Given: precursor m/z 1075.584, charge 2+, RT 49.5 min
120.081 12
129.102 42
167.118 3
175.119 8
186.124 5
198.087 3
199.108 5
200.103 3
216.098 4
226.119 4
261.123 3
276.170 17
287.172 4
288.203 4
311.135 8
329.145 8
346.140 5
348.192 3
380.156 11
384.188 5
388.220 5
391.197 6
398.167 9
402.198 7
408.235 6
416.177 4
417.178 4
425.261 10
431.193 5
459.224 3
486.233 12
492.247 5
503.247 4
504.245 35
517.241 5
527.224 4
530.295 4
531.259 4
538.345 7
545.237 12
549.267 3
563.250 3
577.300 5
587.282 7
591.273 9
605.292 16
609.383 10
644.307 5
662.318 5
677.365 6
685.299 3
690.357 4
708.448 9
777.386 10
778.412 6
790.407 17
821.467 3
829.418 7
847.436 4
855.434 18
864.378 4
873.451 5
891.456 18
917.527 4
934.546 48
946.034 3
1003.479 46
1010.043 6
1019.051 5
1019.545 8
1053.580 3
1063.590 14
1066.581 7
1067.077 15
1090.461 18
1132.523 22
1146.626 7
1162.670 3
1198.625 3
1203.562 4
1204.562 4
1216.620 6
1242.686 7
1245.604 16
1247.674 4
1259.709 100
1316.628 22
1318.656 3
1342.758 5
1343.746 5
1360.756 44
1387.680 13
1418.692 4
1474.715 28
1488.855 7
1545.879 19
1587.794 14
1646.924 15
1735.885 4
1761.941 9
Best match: (ac)-AFKDTGKTPVEPEVAIHRI - 99%
PTMs: acetylation on the N-terminus; Formula: C97H156N26O29; Intensity explained: 54%; Bond coverage: 16 of 18; Taxon: Homo sapiens; Neutral mass: 2149.153 Da; Order not fixed by the main ion series: P9-V10, P12-E13
Assignments:
120.081 Imm-F
186.124 internal GK
199.108 internal TP
261.123 b2
276.170 internal FK
287.172 internal TGK
288.203 y2
388.220 internal TGKT
391.197 internal FKD
402.198 internal KDTG
408.235 y3-NH3
425.261 y3
486.233 b4-H2O
492.247 internal FKDT
504.245 b4
538.345 y4
577.300 a5
587.282 b5-H2O
605.292 b5
609.383 y5
644.307 b6-H2O
662.318 b6
708.448 y6
790.407 b7
873.451 b8-H2O
891.456 b8
917.527 y8-NH3
934.546 y8
1010.043 b18++
1019.051 y18++
1019.545 y18++ M+1
1063.590 y9
1066.581 p-H2O++
1067.077 p-NH3++
1216.620 b11
1242.686 y11-NH3
1259.709 y11
1342.758 y12-H2O
1360.756 y12
1488.855 y13
1545.879 y14
1646.924 y15
1761.941 y16
Probably mixed in: EAQSFISAAIEPESGKSNER/2 at m/z 1075.52, with y1 175.119, b3 329.145, b4 416.177, y6 690.357, y7 777.386, y9 1003.479, y10 1132.523, y11 1245.604, y13 1387.680, y14 1474.715, y15 1587.794

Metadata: The sample derives from Homo sapiens. For these spectra the fragmentation method was HCD.